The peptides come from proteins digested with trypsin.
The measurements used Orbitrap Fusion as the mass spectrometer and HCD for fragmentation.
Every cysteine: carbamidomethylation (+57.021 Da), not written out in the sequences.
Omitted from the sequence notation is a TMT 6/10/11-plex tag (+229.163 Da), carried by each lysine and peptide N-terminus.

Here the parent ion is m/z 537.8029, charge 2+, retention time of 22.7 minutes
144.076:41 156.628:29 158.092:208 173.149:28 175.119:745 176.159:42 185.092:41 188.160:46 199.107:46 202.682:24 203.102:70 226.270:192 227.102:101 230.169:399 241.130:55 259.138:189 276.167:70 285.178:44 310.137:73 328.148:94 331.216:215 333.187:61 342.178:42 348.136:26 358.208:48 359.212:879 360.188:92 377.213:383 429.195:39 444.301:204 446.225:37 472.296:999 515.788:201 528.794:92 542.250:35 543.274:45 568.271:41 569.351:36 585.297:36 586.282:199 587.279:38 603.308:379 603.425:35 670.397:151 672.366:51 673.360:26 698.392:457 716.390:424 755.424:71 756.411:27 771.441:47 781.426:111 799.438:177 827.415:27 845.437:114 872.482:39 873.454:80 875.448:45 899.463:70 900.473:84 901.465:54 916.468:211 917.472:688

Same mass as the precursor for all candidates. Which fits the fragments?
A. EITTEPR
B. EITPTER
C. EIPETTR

Answer: C
Matched ions (b and y): 6 for A, 8 for B and 10 for C.

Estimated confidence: confident
Fragment assignments: 472.296 -> b2 | 359.212 -> b1 | 175.119 -> y1 | 698.392 -> b4 | 716.390 -> y6 | 230.169 -> tag ion | 377.213 -> y3 | 603.308 -> y5 | 331.216 -> a1 | 158.092 -> y1-17 | 444.301 -> a2 | 586.282 -> y5-17 | 259.138 -> y2-17 | 799.438 -> b5 | 670.397 -> a4 | 781.426 -> b5-18 | 227.102 -> PE internal | 328.148 -> PET internal | 528.794 -> parent-18^2+ | 360.188 -> y3-17 | 310.137 -> PET-18 internal | 276.167 -> y2 | 203.102 -> TT internal | 771.441 -> a5 | 199.107 -> PE-28 internal | 185.092 -> TT-18 internal | 429.195 -> PETT internal | 585.297 -> y5-18 | 569.351 -> b3